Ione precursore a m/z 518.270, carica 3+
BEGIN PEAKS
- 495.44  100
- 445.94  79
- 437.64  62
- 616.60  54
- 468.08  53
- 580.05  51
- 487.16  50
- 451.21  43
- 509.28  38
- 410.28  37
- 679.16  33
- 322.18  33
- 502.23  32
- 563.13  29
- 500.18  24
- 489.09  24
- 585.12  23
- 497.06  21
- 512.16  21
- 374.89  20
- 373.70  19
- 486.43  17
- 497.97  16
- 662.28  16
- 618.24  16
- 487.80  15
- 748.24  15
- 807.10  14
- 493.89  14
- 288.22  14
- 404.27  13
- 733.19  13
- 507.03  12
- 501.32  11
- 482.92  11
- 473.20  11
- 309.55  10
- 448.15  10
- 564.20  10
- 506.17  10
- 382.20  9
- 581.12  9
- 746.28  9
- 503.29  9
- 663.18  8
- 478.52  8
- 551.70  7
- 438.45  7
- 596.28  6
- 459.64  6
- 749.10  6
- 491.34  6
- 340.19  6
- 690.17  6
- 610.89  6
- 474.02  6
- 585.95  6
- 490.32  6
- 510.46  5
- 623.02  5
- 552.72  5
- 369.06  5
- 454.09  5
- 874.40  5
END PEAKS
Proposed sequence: (+304.21)-ALEQQVEEM(+15.99)R, probability 0.99
Formula: C58[13C]7H110N16[15N]2O23S
Calculated mass: 1551.7887 Da
Backbone bonds with an ion: 7 of 9
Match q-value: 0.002
Taxon: Homo sapiens
Labelled peaks: 437.64 -> b5++; 616.60 -> b8++; 468.08 -> y7++; 580.05 -> y4; 487.16 -> b6++; 451.21 -> y3; 679.16 -> y5; 322.18 -> y2; 563.13 -> y4-NH3; 489.09 -> b2; 512.16 -> prec-H2O+++; 618.24 -> b3; 807.10 -> y6; 404.27 -> y6++; 564.20 -> y4-NH3 M+1; 581.12 -> y4 M+1; 746.28 -> b4; 551.70 -> b7++; 340.19 -> y5++; 874.40 -> b5

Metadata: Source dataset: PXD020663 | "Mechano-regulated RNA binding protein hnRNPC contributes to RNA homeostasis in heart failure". Taxonomy: Homo sapiens. The peptides come from proteins digested with trypsin. Acquired on Orbitrap Fusion Lumos with CID. Expect fragment mass errors of up to 0.5 m/z.